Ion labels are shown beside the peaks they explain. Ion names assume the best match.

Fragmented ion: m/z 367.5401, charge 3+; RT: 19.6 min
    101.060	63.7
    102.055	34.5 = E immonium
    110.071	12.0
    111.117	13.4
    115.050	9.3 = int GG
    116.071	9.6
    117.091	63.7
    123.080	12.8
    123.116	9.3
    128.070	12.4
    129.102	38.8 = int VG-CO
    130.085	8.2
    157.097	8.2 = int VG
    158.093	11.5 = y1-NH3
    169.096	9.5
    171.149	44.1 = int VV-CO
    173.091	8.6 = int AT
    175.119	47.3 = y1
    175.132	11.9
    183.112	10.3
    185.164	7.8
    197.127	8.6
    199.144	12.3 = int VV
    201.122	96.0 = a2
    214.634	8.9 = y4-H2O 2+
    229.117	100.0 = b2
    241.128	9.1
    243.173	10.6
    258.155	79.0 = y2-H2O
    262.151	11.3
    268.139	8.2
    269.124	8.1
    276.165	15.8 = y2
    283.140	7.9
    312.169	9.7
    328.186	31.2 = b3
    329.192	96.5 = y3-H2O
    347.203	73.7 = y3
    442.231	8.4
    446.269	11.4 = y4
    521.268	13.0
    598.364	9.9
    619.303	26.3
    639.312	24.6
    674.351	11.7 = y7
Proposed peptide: VEVVGGNVATR
ID confidence: 0.99
Precursor mass error: -0.1 ppm; Explained intensity: 65%; Bonds covered: 7 of 10

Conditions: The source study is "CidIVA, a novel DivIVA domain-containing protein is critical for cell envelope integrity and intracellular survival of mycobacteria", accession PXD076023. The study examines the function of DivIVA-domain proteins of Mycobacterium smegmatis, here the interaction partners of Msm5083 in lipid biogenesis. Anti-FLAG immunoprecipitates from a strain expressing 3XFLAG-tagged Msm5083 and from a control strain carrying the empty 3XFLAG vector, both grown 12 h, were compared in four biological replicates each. Conditions of this sample: organism: Mycobacterium smegmatis; material: cell lysate immunoprecipitate; treatment: anti-FLAG pull-down; time: 12 h growth. Digest: trypsin. Fragmentation: HCD; instrument: orbitrap.